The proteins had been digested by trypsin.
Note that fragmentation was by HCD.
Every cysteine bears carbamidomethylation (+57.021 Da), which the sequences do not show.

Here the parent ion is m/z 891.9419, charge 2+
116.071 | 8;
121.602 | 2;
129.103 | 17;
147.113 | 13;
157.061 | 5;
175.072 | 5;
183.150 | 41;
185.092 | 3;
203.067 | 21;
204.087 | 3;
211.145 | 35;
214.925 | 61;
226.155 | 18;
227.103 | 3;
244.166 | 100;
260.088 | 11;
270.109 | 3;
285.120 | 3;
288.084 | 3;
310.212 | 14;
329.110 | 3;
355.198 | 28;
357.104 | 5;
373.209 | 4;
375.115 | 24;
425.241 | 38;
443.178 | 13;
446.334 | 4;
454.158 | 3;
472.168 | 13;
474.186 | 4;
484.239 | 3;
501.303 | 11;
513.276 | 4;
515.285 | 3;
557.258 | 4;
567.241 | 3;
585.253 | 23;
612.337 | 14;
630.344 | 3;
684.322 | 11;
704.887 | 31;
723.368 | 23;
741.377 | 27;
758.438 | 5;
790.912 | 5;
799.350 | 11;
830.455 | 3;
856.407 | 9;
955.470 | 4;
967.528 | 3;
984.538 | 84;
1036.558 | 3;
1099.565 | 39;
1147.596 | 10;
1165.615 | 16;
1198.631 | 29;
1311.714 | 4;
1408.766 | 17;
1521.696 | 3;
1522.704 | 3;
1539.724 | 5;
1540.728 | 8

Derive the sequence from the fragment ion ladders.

The precursor at m/z 891.9419 with charge 2+ has a neutral mass of 1781.869 Da.

y series, reading in from the C-terminus, initial value water plus a proton (19.018):
y1 147.113: +128.095 = K
y2 244.166: +97.053 = P
y3 373.209: +129.043 = E
y4 501.303: +128.094 = K
y5 630.344: +129.041 = E
y6 758.438: +128.094 = K
y8 984.538: +226.100 = a mass that would fit E + P
y9 1099.565: +115.027 = D
y10 1198.631: +99.066 = V
y11 1311.714: +113.083 = L/I
y12 1408.766: +97.052 = P
MH+ minus the last y ion: 374.11 = a gap that this step does not resolve

From a start of one proton (1.007), the b ions read from the N-terminal end:
b2 203.067: +202.060 = a mass that would fit A + M, or D + S
b3 260.088: +57.021 = G
b4 375.115: +115.027 = D
b5 472.168: +97.053 = P
b6 585.253: +113.085 = L/I
b7 684.322: +99.069 = V
b8 799.350: +115.028 = D
b 1539.724: +740.374 = a gap that this step does not resolve
End of the b ladder to MH+ - H2O: 225.14 = a mass that would fit K + P

Combined: [gap 202.060]GDPLVD[gap 226.100]KEKEPK. These steps give only the mass of each gap. Mass does not tell L from I, so L stands for either.

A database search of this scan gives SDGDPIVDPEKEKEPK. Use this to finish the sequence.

The gap of 202.060 is SD, calculated 202.059.
The gap of 226.100 is PE, calculated 226.095.
The peptide's calculated mass is 1781.868 Da.

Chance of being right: 0.99
Peak identities:
129.103,y_1-H2O
147.113,y_1
175.072,a_2
183.150,int. PI-CO
203.067,b_2
211.145,int. PI
226.155,y_2-H2O
227.103,int. PE
244.166,y_2
260.088,b_3
270.109,int. GDP
288.084,int. DGD
310.212,int. PIV
355.198,y_3-H2O
357.104,b_4-H2O
373.209,y_3
375.115,b_4
425.241,int. DPIV
454.158,b_5-H2O
472.168,b_5
484.239,int. PEKE
501.303,y_4
515.285,int. EKEK
557.258,a_6
567.241,b_6-H2O
585.253,b_6
612.337,y_5-H2O
630.344,y_5
684.322,b_7
704.887,y_12++
741.377,int. PEKEKE
758.438,y_6
790.912,y_14++
799.350,b_8
984.538,y_8
1099.565,y_9
1198.631,y_10
1311.714,y_11
1408.766,y_12
1521.696,b_14-H2O
1522.704,b_14-NH3
1539.724,b_14
1540.728,b_14 13C